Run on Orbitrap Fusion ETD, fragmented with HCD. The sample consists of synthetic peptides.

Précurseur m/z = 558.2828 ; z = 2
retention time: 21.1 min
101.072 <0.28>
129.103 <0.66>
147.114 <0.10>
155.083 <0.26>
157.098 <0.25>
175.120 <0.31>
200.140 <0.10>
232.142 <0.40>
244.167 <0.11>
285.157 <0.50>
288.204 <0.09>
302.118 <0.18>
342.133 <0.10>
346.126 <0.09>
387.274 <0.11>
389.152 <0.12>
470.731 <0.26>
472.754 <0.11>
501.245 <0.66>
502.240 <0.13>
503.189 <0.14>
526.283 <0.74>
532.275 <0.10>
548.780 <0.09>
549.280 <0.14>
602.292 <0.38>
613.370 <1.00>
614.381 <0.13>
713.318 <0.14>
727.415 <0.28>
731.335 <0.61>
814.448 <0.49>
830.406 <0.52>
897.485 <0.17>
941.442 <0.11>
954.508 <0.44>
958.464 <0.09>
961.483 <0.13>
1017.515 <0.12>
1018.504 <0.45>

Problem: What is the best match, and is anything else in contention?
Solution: PGM[Oxidation]SNPEVIR, firm

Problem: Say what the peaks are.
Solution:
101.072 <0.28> [unassigned]
129.103 <0.66> [unassigned]
147.114 <0.10> [unassigned]
155.083 <0.26> [b2]
157.098 <0.25> [unassigned]
175.120 <0.31> [y1]
200.140 <0.10> [unassigned]
232.142 <0.40> [unassigned]
244.167 <0.11> [unassigned]
285.157 <0.50> [unassigned]
288.204 <0.09> [y2]
302.118 <0.18> [b3]
342.133 <0.10> [unassigned]
346.126 <0.09> [unassigned]
387.274 <0.11> [y3]
389.152 <0.12> [b4]
470.731 <0.26> [unassigned]
472.754 <0.11> [unassigned]
501.245 <0.66> [y9-NH3(2+)]
502.240 <0.13> [unassigned]
503.189 <0.14> [b5]
526.283 <0.74> [parent-CH4SO(2+)]
532.275 <0.10> [unassigned]
548.780 <0.09> [unassigned]
549.280 <0.14> [parent-H2O(2+)]
602.292 <0.38> [unassigned]
613.370 <1.00> [y5]
614.381 <0.13> [y5+i]
713.318 <0.14> [unassigned]
727.415 <0.28> [y6]
731.335 <0.61> [unassigned]
814.448 <0.49> [y7]
830.406 <0.52> [unassigned]
897.485 <0.17> [y8-CH4SO]
941.442 <0.11> [b9]
954.508 <0.44> [y9-CH4SO]
958.464 <0.09> [unassigned]
961.483 <0.13> [y8]
1017.515 <0.12> [unassigned]
1018.504 <0.45> [y9]